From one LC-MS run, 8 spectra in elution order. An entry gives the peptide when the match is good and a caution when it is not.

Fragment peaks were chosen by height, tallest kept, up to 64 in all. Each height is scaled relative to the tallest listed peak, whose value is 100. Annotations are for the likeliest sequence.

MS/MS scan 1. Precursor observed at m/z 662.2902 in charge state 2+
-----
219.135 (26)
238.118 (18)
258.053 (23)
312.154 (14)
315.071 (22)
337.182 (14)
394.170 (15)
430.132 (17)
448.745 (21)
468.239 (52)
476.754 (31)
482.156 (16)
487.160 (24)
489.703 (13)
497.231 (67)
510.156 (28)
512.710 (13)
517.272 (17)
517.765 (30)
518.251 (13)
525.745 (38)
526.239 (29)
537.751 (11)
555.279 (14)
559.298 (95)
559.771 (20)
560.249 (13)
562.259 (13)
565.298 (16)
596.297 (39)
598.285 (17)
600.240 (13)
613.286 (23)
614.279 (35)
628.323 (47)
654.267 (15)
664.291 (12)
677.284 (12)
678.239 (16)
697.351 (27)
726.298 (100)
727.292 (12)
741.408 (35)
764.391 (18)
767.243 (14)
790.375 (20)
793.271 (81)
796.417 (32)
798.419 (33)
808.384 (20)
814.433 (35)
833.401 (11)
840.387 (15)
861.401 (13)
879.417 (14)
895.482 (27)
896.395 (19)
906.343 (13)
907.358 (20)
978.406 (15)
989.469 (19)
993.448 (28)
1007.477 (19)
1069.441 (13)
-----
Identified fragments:
y2	219.135
y8	814.433
b5	510.156
b7	678.239
b8	793.271
b9	906.343
y6-H2O	628.323
y8-H2O	796.417
b9-H3PO4	808.384
b10-H3PO4	879.417
b11-H3PO4	1007.477
int PAPA	337.182
int PADIA	468.239
int PAPADI	565.298
int PADIAQ	596.297
Plausible peptides:
#1 SSS(ph)PAPADIAQTV | more likely than not
#2 SS(ph)SPAPADIAQTV | less likely
#3 S(ph)SSPAPADIAQTV | less likely
Too few site-determining ions to place the modification firmly.
Measured neutral mass: 1322.566 Da

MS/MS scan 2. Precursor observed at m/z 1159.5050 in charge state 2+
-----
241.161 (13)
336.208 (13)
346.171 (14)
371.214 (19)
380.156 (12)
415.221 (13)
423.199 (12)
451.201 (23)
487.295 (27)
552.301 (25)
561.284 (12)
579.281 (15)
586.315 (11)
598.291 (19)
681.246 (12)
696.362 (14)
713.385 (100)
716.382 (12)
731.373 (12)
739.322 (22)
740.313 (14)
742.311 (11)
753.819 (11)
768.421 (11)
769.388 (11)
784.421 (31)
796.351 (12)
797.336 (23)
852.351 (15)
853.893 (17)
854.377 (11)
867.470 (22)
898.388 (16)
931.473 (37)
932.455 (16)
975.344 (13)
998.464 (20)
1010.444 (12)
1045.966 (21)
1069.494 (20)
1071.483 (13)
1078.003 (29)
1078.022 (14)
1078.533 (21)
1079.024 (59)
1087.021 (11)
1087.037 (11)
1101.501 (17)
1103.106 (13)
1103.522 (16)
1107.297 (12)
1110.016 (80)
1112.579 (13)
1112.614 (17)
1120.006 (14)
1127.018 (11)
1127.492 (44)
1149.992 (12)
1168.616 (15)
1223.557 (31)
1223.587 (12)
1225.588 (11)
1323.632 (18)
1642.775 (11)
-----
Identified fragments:
y4	487.295
y6	713.385
y7	784.421
y8	931.473
y10	1223.587
y6-NH3	696.362
y17-H3PO4(2+)	1010.444
y18-H3PO4(2+)	1045.966
b3-NH3	346.171
b5-H3PO4	579.281
b6-H3PO4	739.322
b7-H3PO4	796.351
b13-H3PO4(2+)	753.819
parent-H3PO4(2+)	1110.016
parent-H2O(2+)	1149.992
Plausible peptides:
#1 KAYS(ph)FC(cam)GTVEYM(ox)APEVVNR isolated at M+1 | highly likely
#2 KAYSFC(cam)GT(ph)VEYM(ox)APEVVNR isolated at M+1 | less likely
Too few site-determining ions to place the modification firmly.
Share of listed intensity explained: 34%
Backbone bonds with an ion: 5 of 18
Measured neutral mass: 2316.995 Da (M+1 peak)
Residues the ladder does not order: K1-V9, E10-Y11, P14-E15, V16-R19

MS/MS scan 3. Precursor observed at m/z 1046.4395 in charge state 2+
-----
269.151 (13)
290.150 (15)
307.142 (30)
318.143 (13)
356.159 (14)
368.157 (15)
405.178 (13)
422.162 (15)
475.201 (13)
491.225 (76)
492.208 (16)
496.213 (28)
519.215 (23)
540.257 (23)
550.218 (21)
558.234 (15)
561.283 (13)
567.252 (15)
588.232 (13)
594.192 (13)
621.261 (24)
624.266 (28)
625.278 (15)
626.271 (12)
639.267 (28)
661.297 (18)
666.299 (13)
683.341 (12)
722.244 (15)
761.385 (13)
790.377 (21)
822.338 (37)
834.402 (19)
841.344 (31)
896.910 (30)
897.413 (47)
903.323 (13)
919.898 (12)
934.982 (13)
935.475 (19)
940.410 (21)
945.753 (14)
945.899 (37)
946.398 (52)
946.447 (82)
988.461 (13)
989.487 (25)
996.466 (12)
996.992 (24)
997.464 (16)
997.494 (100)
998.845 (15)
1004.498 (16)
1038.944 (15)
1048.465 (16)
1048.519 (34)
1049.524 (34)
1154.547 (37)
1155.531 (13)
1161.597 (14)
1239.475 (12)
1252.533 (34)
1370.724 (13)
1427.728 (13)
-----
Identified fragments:
y2	307.142
y4	491.225
y7	790.377
y9	988.461
y11	1252.533
y17(2+)	945.899
b4	356.159
b5	519.215
y11-H3PO4	1154.547
y17-H3PO4(2+)	896.910
b6-H2O	588.232
b8-H2O	822.338
parent-H3PO4(2+)	997.464
int PGY	318.143
int PGYSS	492.208
y17-H3PO4(2+) 13C	897.413
y17(2+) 13C	946.398
Plausible peptides:
#1 SNPGYSSFPS(ph)PTGLEPSC(cam)K | highly likely
Precursor mass error: -0.6 ppm
Share of listed intensity explained: 34%
Backbone bonds with an ion: 8 of 18
Measured neutral mass: 2090.864 Da
Termini: one end was not made by the enzyme
Residues the ladder does not order: S1-N2, P3-G4, S6-F8, P9-S10, P11-T12, G13-E15, P16-S17, C18-K19

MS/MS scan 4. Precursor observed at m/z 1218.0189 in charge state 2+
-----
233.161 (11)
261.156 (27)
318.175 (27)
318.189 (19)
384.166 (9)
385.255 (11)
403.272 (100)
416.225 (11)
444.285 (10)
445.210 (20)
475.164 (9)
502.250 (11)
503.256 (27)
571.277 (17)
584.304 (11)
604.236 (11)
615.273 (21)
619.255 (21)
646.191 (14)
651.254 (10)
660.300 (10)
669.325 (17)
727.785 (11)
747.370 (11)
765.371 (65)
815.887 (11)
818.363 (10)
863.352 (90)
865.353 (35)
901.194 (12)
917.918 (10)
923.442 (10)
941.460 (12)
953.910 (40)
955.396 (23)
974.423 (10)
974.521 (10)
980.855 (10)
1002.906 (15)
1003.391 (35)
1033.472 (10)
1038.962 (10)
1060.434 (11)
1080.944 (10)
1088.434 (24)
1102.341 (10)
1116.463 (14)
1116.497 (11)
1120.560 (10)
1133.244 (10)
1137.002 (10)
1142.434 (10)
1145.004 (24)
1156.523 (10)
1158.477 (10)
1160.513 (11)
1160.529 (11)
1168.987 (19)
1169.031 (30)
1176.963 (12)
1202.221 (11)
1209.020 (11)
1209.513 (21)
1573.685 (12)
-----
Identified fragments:
y4	502.250
y7	863.352
y10	1158.477
y17(2+)	1002.906
b2	261.156
b3	318.175
y5-H3PO4	571.277
y7-H3PO4	765.371
y9-H3PO4	923.442
y17-H3PO4(2+)	953.910
y19-H3PO4(2+)	1038.962
a2	233.161
parent-H3PO4(2+)	1169.031
parent-H2O(2+)	1209.020
parent-NH3(2+)	1209.513
Plausible peptides:
#1 FLGIPDENFEDHSAPPS(ph)PEEK | highly likely
Precursor mass error: -5.5 ppm
Share of listed intensity explained: 34%
Backbone bonds with an ion: 6 of 20
Measured neutral mass: 2434.023 Da
Termini: one end was not made by the enzyme
Residues the ladder does not order: F1-L2, P5-D11, H12-A14, P15-S17, P18-K21

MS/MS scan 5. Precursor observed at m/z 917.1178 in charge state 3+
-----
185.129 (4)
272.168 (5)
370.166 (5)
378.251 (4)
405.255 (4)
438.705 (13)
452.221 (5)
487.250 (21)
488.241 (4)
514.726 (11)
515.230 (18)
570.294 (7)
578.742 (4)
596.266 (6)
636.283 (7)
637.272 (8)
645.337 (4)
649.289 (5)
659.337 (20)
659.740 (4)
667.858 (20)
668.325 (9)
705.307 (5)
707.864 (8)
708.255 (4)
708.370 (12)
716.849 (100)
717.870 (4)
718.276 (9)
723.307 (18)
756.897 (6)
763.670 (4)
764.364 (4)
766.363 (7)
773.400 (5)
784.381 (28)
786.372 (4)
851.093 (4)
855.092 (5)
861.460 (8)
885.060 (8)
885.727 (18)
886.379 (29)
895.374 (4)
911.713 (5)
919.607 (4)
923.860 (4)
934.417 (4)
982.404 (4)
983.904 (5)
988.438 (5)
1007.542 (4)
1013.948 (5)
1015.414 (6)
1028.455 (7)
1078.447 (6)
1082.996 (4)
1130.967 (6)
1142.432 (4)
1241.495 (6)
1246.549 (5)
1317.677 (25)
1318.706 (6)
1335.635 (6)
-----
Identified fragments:
y6	570.294
y10	1028.455
y10(2+)	514.726
y13	1335.635
y13(2+)	668.325
y14(2+)	716.849
y15(2+)	773.400
b13	1317.677
b13(2+)	659.337
b14(2+)	707.864
b17(2+)	861.460
y14-H3PO4(2+)	667.858
b6-NH3	649.289
b14(2+) 13C	708.370
Plausible peptides:
#1 PEERPGAEGAPLLPPPLPPPS(ph)PPGSGR | about even
Measured neutral mass: 2748.332 Da

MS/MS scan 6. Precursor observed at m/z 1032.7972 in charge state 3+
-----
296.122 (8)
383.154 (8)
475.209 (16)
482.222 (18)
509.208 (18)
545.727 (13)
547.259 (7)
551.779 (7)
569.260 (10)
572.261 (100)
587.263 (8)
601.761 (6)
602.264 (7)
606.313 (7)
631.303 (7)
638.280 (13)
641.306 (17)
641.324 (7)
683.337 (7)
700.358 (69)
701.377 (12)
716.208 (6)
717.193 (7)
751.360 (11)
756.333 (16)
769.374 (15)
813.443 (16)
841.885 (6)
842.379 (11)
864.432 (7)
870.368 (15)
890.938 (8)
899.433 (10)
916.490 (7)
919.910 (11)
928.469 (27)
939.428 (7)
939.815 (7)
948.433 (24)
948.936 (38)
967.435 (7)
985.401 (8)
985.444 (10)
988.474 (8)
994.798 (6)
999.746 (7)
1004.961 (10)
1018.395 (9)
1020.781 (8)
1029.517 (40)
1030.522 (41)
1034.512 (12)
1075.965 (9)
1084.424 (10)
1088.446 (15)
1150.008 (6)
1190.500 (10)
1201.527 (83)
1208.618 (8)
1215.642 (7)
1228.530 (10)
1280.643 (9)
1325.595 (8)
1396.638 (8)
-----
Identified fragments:
y5	475.209
y6	572.261
y7	700.358
y8	813.443
y9	928.469
y10	1029.517
y13	1396.638
y18(2+)	948.433
y19(2+)	1004.961
y23(2+)	1228.530
b5	641.306
b6	756.333
b7	870.368
b8(2+)	509.208
b9	1088.446
b10	1201.527
y7-NH3	683.337
y12-H2O(2+)	606.313
y18-H3PO4(2+)	899.433
y18-H2O(2+)	939.428
b15-H2O(2+)	841.885
b15-NH3(2+)	842.379
b18-H3PO4(2+)	985.444
b19-H2O(2+)	1075.965
b21-H3PO4(2+)	1150.008
b21-NH3(2+)	1190.500
y18(2+) 13C	948.936
y10 13C	1030.522
Plausible peptides:
#1 HNLFEDNM(ox)ALPSESVS(ph)SLTDLKPPTGSN | about even
#2 HNLFEDNM(ox)ALPSESVSS(ph)LTDLKPPTGSN | less likely
#3 HNLFEDNM(ox)ALPSES(ph)VSSLTDLKPPTGSN | less likely
#4 HNLFEDNM(ox)ALPS(ph)ESVSSLTDLKPPTGSN | less likely
Too few site-determining ions to place the modification firmly.
Measured neutral mass: 3095.370 Da

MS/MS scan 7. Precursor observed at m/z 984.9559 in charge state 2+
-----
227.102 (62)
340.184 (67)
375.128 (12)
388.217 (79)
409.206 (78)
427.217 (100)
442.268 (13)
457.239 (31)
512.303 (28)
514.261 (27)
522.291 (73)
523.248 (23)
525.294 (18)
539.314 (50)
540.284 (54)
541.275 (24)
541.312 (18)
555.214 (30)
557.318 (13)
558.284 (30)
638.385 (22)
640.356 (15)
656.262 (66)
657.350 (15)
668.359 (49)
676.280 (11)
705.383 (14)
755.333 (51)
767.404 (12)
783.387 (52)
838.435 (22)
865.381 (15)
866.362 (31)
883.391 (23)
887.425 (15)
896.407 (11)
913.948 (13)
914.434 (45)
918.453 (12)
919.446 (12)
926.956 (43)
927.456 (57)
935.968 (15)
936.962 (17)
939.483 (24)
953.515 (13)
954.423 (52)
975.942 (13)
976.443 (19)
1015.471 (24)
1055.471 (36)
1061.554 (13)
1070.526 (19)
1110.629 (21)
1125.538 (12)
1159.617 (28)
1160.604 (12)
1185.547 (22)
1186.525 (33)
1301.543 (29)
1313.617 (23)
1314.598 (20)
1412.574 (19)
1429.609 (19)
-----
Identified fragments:
y4	388.217
y5	555.214
y6	656.262
y7	755.333
y8	883.391
y9	954.423
y10	1055.471
y11	1186.525
y12	1301.543
y13	1429.609
b2	227.102
b3	340.184
b4	427.217
b6	668.359
b7	783.387
b8	914.434
b9	1015.471
b12	1313.617
y5-H3PO4	457.239
y6-H3PO4	558.284
y7-H3PO4	657.350
y8-H2O	865.381
y8-NH3	866.362
y13-NH3	1412.574
y17-H3PO4(2+)	887.425
b4-H2O	409.206
b5-H2O	522.291
b8-H2O	896.407
parent-H3PO4(2+)	935.968
parent-H2O(2+)	975.942
parent-NH3(2+)	976.443
int ISIQ	442.268
Plausible peptides:
#1 PEISIQDMTAQVTS(ph)PSGK | highly likely
Precursor mass error: +3.1 ppm
Share of listed intensity explained: 63%
Backbone bonds with an ion: 13 of 17
Measured neutral mass: 1967.897 Da
Termini: one end was not made by the enzyme
Residues the ladder does not order: P1-E2, P15-K18

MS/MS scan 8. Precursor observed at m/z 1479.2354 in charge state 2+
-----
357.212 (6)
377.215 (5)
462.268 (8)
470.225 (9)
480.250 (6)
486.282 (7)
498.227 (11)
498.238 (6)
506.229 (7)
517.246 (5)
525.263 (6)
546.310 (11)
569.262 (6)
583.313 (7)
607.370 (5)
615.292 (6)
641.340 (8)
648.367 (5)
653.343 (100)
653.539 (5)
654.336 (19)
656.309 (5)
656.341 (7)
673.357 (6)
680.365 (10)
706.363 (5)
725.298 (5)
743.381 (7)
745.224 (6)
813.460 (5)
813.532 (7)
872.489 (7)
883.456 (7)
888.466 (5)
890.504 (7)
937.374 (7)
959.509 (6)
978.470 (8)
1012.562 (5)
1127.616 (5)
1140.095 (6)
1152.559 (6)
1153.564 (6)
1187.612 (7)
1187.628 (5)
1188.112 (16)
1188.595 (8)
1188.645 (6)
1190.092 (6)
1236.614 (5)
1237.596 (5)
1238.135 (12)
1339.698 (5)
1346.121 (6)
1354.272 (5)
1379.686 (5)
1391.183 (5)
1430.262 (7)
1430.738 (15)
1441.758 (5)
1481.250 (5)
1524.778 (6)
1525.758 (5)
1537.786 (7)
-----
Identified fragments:
y5	653.343
y10	1152.559
y23(2+)	1236.614
b3	357.212
b5	583.313
b6	680.365
b8	890.504
y23-H3PO4(2+)	1187.628
b8-H2O	872.489
b9-H3PO4	959.509
b11-H3PO4	1127.616
parent-H3PO4(2+)	1430.262
int KDEP	470.225
y10 13C	1153.564
Plausible peptides:
#1 IKDEPPPLS(ph)PAPLTPATPSSLDPFFSR | more likely than not
#2 IKDEPPPLSPAPLT(ph)PATPSSLDPFFSR | less likely
#3 IKDEPPPLSPAPLTPAT(ph)PSSLDPFFSR | less likely
Too few site-determining ions to place the modification firmly.
Measured neutral mass: 2956.456 Da

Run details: This one is from Homo sapiens. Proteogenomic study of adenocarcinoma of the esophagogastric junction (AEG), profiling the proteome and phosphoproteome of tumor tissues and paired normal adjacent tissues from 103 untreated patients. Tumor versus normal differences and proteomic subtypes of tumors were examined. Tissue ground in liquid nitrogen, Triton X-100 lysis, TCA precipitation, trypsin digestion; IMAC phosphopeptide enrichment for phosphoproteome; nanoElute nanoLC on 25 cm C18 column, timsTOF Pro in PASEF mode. Cleaved with trypsin.